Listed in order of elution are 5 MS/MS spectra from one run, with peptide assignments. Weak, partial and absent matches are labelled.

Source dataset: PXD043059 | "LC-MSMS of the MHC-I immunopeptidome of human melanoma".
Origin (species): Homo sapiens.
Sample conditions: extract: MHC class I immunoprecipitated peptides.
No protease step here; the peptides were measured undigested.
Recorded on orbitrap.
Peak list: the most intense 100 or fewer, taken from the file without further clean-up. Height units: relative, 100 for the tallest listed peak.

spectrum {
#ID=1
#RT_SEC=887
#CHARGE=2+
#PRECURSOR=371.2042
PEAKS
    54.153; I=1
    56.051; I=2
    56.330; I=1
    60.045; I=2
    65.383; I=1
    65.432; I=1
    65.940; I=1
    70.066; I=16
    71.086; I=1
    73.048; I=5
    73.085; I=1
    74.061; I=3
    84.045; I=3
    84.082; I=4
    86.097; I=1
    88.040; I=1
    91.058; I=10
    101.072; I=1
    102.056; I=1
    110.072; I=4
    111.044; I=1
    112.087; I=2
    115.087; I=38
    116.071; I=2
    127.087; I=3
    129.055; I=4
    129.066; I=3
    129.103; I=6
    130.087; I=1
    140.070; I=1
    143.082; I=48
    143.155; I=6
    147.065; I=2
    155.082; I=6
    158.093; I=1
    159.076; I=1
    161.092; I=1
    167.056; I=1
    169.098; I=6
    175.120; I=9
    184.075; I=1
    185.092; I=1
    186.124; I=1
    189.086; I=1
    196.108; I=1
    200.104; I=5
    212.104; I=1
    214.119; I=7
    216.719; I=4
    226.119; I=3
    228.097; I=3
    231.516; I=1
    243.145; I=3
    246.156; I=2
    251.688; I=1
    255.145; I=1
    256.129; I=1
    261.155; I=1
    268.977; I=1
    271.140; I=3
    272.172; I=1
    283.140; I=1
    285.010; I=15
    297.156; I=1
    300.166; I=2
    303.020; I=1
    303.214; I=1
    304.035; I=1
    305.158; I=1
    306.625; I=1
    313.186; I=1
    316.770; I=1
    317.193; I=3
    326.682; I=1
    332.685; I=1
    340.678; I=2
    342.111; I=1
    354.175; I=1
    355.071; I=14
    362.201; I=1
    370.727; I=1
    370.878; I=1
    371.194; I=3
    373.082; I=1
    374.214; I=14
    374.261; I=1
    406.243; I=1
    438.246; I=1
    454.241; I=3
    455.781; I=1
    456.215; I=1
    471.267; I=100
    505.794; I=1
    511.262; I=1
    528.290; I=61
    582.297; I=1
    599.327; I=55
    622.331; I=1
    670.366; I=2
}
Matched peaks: 471.267 is y5, 528.290 is y6, 599.327 is y7, 143.082 is b2, 115.087 is a2, 70.066 is imm(P), 374.214 is y4, 175.120 is y1, 214.119 is b3, 155.082 is int GP, 200.104 is int AAG, 127.087 is int GP-CO, 129.066 is int AG, 243.145 is a4, 271.140 is b4, 317.193 is y3, 226.119 is int AGP, 454.241 is y5-NH3, 246.156 is y2, 112.087 is imm(R-NH3), 670.366 is y8, 300.166 is y7++, 196.108 is b3-H2O, 582.297 is y7-NH3, 212.104 is int GPG, 283.140 is int AGPG, 511.262 is y6-NH3, 297.156 is int AAGP, 362.201 is p-H2O++, 186.124 is a3, 101.072 is int AG-CO, 158.093 is y1-NH3
First choice: AAAGPGAAR
ID confidence: secure, 99%
Molecular formula: C30H52N12O10
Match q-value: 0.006
Protein: E3 ubiquitin-protein ligase ZNRF3 (ZNRF3, Q9ULT6)
Position in protein: 46-54
Species: Homo sapiens
Measured neutral mass: 740.394 Da

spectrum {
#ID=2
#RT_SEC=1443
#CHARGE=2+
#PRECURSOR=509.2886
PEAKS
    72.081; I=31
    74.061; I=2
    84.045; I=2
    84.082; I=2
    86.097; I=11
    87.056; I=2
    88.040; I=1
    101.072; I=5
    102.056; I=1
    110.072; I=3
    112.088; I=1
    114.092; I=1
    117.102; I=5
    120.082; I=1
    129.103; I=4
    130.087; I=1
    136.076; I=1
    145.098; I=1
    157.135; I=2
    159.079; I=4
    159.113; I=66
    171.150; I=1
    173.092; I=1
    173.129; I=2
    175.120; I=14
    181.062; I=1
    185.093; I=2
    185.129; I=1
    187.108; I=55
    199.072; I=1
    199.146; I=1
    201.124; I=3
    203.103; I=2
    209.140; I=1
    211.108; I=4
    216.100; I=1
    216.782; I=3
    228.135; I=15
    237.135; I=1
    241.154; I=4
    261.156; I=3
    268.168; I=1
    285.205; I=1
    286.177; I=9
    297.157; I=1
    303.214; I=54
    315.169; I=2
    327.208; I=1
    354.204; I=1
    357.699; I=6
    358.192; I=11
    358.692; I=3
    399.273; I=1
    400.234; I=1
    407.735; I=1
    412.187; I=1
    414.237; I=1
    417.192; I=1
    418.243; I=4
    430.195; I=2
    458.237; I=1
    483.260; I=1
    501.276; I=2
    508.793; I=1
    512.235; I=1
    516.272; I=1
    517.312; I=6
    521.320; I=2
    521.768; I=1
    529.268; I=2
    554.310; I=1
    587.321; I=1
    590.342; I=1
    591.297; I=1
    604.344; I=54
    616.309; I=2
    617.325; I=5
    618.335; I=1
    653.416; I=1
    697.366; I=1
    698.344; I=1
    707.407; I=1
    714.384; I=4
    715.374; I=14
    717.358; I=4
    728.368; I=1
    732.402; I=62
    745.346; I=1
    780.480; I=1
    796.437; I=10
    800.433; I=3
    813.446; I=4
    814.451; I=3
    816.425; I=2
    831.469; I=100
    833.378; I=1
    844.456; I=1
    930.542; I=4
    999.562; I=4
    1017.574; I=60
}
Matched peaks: 831.469 is y8, 159.113 is a2, 732.402 is y7, 1017.574 is p, 187.108 is b2, 303.214 is y2, 72.081 is imm(V), 175.120 is y1, 358.192 is y7-NH3++, 286.177 is b3, 357.699 is y7-H2O++, 714.384 is y7-H2O, 930.542 is y9, 358.692 is y7-NH3++ isotope, 201.124 is int TV, 84.082 is imm(K-NH3), 315.169 is int TVGG, 173.129 is int TV-CO, 74.061 is imm(T), 112.088 is imm(R-NH3), 268.168 is b3-H2O, 171.150 is int VV-CO, 199.146 is int VV, 285.205 is y2-H2O, 88.040 is imm(D), 400.234 is y4-NH3
First choice: SVVDTVGGKR
ID confidence: outside chance, 25%
Measured neutral mass: 1016.563 Da

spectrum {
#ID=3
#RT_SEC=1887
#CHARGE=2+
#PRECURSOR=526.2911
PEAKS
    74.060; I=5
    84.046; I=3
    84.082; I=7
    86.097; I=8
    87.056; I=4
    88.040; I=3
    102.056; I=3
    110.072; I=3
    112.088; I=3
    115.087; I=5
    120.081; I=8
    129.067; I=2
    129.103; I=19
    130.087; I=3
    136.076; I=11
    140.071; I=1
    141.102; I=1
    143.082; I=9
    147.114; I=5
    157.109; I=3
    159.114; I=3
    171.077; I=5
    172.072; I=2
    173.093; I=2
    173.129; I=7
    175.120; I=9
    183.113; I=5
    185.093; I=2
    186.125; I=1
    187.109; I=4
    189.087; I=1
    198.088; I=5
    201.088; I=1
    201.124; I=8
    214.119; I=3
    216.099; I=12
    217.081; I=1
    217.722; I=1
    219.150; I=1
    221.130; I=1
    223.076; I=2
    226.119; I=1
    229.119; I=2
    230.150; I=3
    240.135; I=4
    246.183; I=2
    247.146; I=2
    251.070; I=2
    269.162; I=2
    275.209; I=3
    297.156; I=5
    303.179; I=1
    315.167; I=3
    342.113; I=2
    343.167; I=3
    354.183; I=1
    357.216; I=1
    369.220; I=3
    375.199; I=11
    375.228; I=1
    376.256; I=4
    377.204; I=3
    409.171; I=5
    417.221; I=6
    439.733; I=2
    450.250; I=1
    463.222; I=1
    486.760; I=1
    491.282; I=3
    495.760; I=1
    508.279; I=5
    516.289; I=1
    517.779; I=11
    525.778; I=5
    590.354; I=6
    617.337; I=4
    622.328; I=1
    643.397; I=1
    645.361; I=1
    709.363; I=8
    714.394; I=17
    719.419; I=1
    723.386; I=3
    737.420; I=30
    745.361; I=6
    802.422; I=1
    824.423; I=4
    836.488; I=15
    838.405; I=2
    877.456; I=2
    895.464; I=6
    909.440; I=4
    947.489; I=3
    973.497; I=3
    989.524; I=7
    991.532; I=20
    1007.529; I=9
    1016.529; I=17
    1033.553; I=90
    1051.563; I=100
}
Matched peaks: 737.420 is y6, 129.103 is y1-H2O, 836.488 is y7, 216.099 is b2, 517.779 is p-NH3++, 120.081 is imm(F), 84.082 is imm(K-NH3), 590.354 is y5, 297.156 is b3-H2O, 198.088 is b2-H2O, 74.060 is imm(T), 147.114 is y1, 376.256 is y3, 87.056 is a1, 315.167 is b3, 275.209 is y2, 88.040 is imm(D), 491.282 is y4, 130.087 is y1-NH3, 719.419 is y6-H2O
First choice: NTVFVDTKK
ID confidence: probable, 95%
Molecular formula: C47H78N12O15
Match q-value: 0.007
Protein: Oxysterol-binding protein-related protein 9 (OSBPL9, Q96SU4)
Position in protein: 638-646
Species: Homo sapiens
Measured neutral mass: 1050.568 Da
Probable second peptide in the scan: AAAESTAFQR/2 at m/z 526.26, with 143.082 is b2, 175.120 is y1, 214.119 is b3, 303.179 is y2, 450.250 is y3, 622.328 is y5, 709.363 is y6, 838.405 is y7, 909.440 is y8

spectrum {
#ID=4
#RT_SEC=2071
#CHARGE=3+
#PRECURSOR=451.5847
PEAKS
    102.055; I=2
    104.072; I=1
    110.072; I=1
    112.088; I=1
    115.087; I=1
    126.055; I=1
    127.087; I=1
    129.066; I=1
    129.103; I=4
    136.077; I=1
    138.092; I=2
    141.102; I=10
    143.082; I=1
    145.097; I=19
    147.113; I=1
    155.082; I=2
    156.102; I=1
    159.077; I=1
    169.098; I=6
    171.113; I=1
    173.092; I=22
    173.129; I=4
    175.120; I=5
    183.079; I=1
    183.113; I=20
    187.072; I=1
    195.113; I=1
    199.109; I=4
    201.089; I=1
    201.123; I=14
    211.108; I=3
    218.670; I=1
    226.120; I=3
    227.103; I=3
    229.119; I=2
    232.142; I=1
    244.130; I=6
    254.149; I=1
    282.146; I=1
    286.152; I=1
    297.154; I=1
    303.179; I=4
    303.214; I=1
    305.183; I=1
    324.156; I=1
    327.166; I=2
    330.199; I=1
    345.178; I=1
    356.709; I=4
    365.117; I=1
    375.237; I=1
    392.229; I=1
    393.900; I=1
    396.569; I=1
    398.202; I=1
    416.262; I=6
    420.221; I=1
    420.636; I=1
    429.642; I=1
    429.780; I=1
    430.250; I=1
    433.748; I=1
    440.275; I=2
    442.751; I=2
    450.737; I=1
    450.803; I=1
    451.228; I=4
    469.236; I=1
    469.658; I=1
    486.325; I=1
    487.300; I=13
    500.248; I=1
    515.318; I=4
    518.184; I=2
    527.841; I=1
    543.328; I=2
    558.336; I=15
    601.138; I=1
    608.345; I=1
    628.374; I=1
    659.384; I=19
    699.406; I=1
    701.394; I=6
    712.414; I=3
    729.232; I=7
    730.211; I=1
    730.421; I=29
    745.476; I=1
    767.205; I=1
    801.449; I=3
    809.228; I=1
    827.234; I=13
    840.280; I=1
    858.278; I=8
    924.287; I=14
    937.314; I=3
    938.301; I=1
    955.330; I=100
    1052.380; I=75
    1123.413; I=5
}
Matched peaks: no assignments
First choice: no peptide assigned
Measured neutral mass: 1351.732 Da
Some peaks fit a peptide that may have been co-isolated: TAATAALAGR/2 at m/z 451.76, with 173.092 is b2, 175.120 is y1, 232.142 is y2, 244.130 is b3, 303.179 is y3, 345.178 is b4, 416.262 is y4, 487.300 is y5, 558.336 is y6, 659.384 is y7, 730.421 is y8

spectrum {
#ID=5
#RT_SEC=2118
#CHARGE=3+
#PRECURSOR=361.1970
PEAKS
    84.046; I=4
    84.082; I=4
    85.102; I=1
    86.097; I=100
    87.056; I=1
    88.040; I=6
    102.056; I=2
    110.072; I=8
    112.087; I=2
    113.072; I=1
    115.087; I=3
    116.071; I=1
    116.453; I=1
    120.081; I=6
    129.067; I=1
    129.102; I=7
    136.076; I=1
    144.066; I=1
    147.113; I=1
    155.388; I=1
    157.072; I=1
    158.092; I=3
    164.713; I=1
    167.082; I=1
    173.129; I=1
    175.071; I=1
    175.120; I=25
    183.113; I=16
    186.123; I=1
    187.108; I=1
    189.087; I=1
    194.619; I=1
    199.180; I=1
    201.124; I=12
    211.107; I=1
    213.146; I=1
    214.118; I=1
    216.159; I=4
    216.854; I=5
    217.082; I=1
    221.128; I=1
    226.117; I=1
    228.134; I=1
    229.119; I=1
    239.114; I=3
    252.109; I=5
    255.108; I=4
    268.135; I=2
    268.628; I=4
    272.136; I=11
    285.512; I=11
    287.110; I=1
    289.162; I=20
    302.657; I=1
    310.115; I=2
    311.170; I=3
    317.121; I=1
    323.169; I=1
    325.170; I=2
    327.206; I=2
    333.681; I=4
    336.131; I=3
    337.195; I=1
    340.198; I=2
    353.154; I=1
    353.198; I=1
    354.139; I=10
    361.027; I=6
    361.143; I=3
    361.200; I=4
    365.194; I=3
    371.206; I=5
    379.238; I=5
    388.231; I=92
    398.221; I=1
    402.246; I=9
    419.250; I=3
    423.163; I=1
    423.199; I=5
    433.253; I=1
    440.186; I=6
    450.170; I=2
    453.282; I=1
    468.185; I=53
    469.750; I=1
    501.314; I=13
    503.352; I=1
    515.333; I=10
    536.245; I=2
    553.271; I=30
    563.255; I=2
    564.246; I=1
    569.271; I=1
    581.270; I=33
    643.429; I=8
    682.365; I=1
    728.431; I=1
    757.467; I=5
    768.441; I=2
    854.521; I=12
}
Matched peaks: 86.097 is imm(L/I), 388.231 is y3, 581.270 is b5, 553.271 is a5, 175.120 is y1, 289.162 is y2, 183.113 is b2-H2O, 501.314 is y4, 201.124 is b2, 272.136 is y2-NH3, 110.072 is imm(H), 88.040 is imm(D), 371.206 is y3-NH3, 84.046 is imm(Q-NH3), 361.200 is p+++, 158.092 is y1-NH3, 112.087 is imm(R-NH3), 563.255 is b5-H2O, 327.206 is int LVN, 564.246 is b5-NH3, 214.118 is int VN, 173.129 is a2, 87.056 is imm(N), 194.619 is y3++, 186.123 is int VN-CO
First choice: SLHQDLVNR
ID confidence: probable, 90%
Molecular formula: C45H76N16O15
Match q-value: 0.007
Protein: Protein RRP5 homolog (PDCD11, Q14690)
Position in protein: 909-917
Species: Homo sapiens
Measured neutral mass: 1080.569 Da
Probable second peptide in the scan: EVPNKIINR/3 at m/z 361.55, with 229.119 is b2, 402.246 is y3, 515.333 is y4, 643.429 is y5, 757.467 is y6, 854.521 is y7